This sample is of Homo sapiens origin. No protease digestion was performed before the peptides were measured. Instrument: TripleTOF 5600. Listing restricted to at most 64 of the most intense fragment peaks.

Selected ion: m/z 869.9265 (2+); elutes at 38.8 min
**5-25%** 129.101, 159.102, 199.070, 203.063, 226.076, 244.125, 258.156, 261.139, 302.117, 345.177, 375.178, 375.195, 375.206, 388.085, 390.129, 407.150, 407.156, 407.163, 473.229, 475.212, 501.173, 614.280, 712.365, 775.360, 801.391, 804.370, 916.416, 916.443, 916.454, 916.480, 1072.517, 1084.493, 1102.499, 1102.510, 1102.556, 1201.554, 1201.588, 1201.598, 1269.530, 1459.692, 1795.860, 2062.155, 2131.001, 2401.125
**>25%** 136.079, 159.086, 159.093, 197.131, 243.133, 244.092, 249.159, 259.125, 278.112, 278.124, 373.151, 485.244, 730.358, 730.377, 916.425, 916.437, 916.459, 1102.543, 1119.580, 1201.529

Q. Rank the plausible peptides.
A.
- DKTQSAVADWVYNEL, firm

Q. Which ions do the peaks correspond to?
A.
159.09,W immonium
243.13,y2-H2O
244.13,b2
261.14,y2
345.18,b3
373.15,internal-ADW
375.20,y3
407.16,internal-YNE
473.23,b4
614.28,b6-NH3
712.37,b7-H2O
730.38,b7
801.39,b8
804.37,b14++
916.44,b9
1084.49,b10-H2O
1102.51,b10
1201.59,b11

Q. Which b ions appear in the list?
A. b2, b3, b4, b7, b8, b9, b10, b11 and b14.